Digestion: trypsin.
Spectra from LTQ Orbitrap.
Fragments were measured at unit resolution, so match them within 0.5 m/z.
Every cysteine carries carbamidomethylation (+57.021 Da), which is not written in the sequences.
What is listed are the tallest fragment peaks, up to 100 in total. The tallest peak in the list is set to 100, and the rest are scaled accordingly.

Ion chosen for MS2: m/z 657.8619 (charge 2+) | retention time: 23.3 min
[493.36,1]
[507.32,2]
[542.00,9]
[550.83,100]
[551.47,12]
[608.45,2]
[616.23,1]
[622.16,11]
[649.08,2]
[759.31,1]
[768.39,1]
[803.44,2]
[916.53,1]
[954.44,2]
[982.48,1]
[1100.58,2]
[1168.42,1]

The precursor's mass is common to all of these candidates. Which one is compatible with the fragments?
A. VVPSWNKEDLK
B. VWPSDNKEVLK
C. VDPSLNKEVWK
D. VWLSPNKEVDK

VDPSLNKEVWK, choice C. Matched b and y fragment ions: 2 for A, 3 for B, 7 for C and 4 for D.

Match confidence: very strong, 99%
Peak annotations: 550.83 y9++, 542.00 y9-H2O++, 649.08 p-H2O++, 982.48 b9